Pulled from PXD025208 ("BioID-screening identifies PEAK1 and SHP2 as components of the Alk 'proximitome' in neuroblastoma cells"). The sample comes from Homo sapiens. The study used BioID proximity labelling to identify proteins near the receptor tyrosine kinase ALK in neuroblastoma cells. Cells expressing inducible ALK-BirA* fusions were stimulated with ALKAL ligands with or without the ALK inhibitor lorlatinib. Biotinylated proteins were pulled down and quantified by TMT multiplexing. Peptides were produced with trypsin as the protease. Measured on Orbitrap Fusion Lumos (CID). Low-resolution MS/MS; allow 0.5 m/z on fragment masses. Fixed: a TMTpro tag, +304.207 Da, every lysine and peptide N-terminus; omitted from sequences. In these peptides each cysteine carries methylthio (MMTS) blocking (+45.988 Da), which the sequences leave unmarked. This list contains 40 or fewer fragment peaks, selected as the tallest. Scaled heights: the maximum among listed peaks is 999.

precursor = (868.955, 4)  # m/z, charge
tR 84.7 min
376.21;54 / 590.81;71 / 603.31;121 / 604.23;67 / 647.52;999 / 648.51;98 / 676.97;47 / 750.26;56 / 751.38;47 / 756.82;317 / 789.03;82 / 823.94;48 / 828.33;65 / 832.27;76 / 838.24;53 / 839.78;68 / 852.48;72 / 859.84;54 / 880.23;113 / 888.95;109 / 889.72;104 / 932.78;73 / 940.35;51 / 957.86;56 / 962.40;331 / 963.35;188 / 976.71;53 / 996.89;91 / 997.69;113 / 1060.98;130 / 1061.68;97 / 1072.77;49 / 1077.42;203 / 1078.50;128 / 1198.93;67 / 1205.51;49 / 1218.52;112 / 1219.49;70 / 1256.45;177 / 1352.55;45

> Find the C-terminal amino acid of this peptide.
Arginine (R).

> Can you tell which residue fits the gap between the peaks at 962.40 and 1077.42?
Delta = 115.02; match: aspartate (D) (residue mass 115.03).

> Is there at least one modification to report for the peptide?
None to report.

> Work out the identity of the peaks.
y4 376.21, y7 +GGL 603.31, y8 +F 750.26, y10 +PD 962.40, y11 +D 1077.42, y12 +Q 1205.51, y13 +F 1352.55, y13++ 676.97, b6++ 590.81, b7++ +I 647.52, b9++ +PW 789.03, b11++ +TV 888.95, b12++ +S 932.78, b13++ +E 996.89, b14++ +Q 1060.98, b16++ +FQ 1198.93, b17++ +D 1256.45, y10 iso1 963.35, y11 iso1 1078.50

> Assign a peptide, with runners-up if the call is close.
KASGDLIPWTVSEQFQDPDFGGLSGGR (99%)

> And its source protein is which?
RNA cytidine acetyltransferase (NAT10, Q9H0A0), residues 599 to 625.

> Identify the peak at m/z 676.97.
The signal at m/z 676.97 corresponds to y13++, namely the last 13 residues (FQDPDFGGLSGGR), charge 2+.

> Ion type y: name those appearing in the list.
y4, y7, y8, y10, y11, y12 and y13.

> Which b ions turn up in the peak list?
b6, b7, b9, b11, b12, b13, b14, b16 and b17.